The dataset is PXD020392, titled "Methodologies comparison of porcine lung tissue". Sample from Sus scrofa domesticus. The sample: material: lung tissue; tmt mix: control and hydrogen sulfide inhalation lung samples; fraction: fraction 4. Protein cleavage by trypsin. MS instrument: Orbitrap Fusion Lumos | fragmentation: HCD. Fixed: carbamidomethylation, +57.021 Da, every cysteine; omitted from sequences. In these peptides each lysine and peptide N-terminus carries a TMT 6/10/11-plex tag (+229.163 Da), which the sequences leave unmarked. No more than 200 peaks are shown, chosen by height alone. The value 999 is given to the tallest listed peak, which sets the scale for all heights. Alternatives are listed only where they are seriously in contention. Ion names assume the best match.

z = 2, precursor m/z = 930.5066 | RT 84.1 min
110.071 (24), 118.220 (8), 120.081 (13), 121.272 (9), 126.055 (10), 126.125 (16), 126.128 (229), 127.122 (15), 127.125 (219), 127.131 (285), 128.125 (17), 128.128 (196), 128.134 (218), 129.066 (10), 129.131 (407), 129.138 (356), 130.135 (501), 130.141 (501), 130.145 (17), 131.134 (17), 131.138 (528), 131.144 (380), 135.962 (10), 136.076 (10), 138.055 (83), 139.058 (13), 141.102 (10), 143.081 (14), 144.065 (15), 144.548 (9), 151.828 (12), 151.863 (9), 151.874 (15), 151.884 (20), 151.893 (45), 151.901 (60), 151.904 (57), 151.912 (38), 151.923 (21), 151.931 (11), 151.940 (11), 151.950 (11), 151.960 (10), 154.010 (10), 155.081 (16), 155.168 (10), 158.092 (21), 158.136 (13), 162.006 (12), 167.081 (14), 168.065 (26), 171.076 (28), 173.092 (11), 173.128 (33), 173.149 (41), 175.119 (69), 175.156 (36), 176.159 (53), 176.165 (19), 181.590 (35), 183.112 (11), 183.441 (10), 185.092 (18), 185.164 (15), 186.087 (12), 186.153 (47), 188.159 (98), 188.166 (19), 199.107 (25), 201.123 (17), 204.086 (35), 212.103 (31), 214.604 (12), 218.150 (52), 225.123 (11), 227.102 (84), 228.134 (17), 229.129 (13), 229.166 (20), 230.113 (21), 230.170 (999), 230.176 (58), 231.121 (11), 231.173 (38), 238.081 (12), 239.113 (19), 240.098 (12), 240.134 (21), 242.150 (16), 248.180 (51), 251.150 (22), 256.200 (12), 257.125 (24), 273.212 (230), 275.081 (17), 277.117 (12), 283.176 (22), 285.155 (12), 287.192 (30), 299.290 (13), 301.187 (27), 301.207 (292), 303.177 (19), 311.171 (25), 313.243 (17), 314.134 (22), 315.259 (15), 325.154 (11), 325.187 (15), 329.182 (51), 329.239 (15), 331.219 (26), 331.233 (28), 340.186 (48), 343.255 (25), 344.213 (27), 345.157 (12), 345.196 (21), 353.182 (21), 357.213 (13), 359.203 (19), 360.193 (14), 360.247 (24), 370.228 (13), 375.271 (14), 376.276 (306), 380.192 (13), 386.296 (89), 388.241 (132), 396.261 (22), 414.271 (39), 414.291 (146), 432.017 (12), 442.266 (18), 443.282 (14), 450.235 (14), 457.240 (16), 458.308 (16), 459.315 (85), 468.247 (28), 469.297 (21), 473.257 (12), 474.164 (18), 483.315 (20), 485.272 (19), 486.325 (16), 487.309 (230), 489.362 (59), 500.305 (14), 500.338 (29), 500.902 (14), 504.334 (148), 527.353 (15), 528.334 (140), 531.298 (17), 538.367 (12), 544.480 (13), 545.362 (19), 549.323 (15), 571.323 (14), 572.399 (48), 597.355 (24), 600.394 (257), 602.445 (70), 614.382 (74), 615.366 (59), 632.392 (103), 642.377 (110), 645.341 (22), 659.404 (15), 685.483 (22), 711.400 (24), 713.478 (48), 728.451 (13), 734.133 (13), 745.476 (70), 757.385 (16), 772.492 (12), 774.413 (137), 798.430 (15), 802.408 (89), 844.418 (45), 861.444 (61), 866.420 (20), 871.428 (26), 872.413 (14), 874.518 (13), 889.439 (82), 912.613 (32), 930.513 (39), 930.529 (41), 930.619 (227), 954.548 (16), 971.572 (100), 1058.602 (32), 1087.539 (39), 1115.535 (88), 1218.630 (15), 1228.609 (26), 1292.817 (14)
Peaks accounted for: 376.276: y1 +K, 504.334: y2 +Q, 632.392: y3 +Q, 745.476: y4 +L, 874.518: y5 +E, 971.572: y6 +P, 1058.602: y7 +S, 1218.630: y8 +C, 301.207: b1 +A, 414.291: b2 +L, 528.334: b3 +N, 642.377: b4 +N, 802.408: b5 +C, 889.439: b6 +S, 1115.535: b8 +PE, 1228.609: b9 +L, 486.325: y2-H2O, 487.309: y2-NH3, 614.382: y3-H2O, 615.366: y3-NH3, 728.451: y4-NH3, 954.548: y6-NH3, 871.428: b6-H2O, 872.413: b6-NH3, 273.212: a1, 386.296: a2, 500.338: a3, 774.413: a5, 861.444: a6, 1087.539: a8, 314.134: int SPE, 340.186: int PEL, 468.247: int PELQ, 474.164: int CSPE, 230.170: intact tag, 126.125: reporter, 126.128: reporter, 127.122: reporter, 127.125: reporter, 127.131: reporter, 128.125: reporter, 128.128: reporter, 128.134: reporter, 129.131: reporter, 129.138: reporter, 130.135: reporter, 130.141: reporter, 130.145: reporter, 131.134: reporter, 131.138: reporter, 131.144: reporter, 231.173: intact tag isotope
First choice: ALNNCSPELQQK - confident
Modifications: only the fixed ones | Molecular formula: C73[13C]8H136N20[15N]2O25S | Theoretical neutral mass: 1858.9977 Da | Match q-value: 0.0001 | Residues whose order the peaks leave open: none